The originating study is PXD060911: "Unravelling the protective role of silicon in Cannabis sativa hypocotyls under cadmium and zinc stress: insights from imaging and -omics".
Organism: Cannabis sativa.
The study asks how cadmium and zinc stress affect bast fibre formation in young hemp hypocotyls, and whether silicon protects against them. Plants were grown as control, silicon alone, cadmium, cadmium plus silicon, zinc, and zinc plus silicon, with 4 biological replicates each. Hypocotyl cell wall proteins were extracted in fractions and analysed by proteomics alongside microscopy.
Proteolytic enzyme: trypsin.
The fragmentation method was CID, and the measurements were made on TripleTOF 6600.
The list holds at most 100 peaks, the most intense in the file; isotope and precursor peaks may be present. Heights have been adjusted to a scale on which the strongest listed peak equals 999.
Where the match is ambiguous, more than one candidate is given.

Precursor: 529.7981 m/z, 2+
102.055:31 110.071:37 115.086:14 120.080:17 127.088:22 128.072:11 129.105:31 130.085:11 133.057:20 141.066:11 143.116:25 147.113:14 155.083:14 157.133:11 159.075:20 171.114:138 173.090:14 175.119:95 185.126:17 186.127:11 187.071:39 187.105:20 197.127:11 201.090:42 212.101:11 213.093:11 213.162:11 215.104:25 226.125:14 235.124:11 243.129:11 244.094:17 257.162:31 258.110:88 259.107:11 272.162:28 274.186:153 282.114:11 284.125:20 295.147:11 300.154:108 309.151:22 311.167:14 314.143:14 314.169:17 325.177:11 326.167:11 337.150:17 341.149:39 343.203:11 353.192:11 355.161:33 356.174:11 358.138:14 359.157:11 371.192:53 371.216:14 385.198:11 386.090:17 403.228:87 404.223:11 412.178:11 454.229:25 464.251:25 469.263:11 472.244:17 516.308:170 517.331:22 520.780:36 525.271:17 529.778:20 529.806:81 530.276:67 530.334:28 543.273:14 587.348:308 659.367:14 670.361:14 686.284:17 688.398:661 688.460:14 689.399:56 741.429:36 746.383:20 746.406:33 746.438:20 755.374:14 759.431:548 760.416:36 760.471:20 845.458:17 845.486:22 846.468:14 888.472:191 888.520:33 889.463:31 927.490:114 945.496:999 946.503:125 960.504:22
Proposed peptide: IGEATALEVR (secure, 99%)
Elemental formula: C45H79N13O16
Intensity explained: 77%
Bonds covered: 9 of 9
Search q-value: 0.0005
Neutral mass: 1057.582 Da
Residues whose order the peaks leave open: none
Interpreted peaks: 945.496 [y9], 688.398 [y6], 759.431 [y7], 587.348 [y5], 888.472 [y8], 516.308 [y4], 274.186 [y2], 171.114 [b2], 946.503 [y9 13C], 927.490 [y9-H2O], 300.154 [b3], 175.119 [y1], 258.110 [int GEA], 403.228 [y3], 689.399 [y6 13C], 371.192 [b4], 187.071 [int GE], 520.780 [parent-H2O++], 741.429 [y7-H2O], 102.055 [Imm-E], 257.162 [y2-NH3], 272.162 [a3], 143.116 [a2], 454.229 [b5-H2O], 464.251 [y9-H2O++], 159.075 [int GE-CO], 185.126 [int AL], 314.169 [int ALE], 472.244 [b5], 525.271 [b6-H2O], 155.083 [int AT-H2O], 173.090 [int AT], 371.216 [y7-H2O++], 543.273 [b6], 157.133 [int AL-CO], 359.157 [int GEAT]